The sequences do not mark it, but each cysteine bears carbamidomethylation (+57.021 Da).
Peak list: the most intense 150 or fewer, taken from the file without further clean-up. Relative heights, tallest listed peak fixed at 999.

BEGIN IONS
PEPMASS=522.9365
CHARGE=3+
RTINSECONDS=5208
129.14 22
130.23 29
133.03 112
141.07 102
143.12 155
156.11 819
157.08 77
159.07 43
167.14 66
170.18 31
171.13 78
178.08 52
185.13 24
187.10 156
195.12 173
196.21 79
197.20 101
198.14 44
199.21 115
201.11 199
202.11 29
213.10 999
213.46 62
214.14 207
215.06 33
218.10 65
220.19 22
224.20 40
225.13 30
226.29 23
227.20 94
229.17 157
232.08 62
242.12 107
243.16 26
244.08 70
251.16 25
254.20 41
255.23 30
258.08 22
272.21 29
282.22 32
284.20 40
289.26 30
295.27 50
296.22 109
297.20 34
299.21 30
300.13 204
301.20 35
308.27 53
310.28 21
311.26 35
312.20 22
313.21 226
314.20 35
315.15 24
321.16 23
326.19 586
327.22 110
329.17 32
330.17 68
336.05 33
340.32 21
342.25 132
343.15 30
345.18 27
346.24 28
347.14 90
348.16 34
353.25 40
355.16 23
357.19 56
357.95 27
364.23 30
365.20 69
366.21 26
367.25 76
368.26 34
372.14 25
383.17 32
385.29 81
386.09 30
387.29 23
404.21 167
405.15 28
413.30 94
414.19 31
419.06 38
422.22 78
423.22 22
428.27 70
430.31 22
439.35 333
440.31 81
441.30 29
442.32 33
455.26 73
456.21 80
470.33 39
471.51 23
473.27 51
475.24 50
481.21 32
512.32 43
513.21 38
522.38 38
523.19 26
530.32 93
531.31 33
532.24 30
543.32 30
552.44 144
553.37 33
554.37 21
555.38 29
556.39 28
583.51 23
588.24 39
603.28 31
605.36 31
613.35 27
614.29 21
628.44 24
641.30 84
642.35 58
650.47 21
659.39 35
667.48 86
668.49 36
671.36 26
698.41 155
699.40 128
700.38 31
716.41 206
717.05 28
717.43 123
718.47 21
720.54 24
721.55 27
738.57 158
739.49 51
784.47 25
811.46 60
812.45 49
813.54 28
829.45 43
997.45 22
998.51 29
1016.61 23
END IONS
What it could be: {"QLACGEGLADLIIGH": "very strong, 99%"}
Mods: only the fixed ones
Chemical formula: C67H111N19O22S
Monoisotopic mass: 1565.7872 Da
Share of listed intensity explained: 41%
Cleavages seen: 13 of 14
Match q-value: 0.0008
Neutral mass: 1565.788 Da
Specificity: one end was not made by the enzyme
Residues the ladder does not order: Q1-L2
Explained peaks: {"156.11": "y(1)", "213.10": "y(2)", "326.19": "y(3)", "439.35": "y(4)", "552.44": "y(5)", "667.48": "y(6)", "738.57": "y(7)", "242.12": "b(2)", "313.21": "b(3)", "473.27": "b(4)", "530.32": "b(5)", "659.39": "b(6)", "716.41": "b(7)", "829.45": "b(8)", "195.12": "y(2)-H2O", "296.22": "b(3)-NH3", "456.21": "b(4)-NH3", "641.30": "b(6)-H2O", "440.31": "y(4) iso1", "531.31": "b(5) iso1", "553.37": "y(5) iso1", "668.49": "y(6) iso1", "739.49": "y(7) iso1"}

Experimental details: Peptides were produced with trypsin as the protease. Precursors were fragmented using HCD. MS2 resolution: low (0.5 m/z tolerance).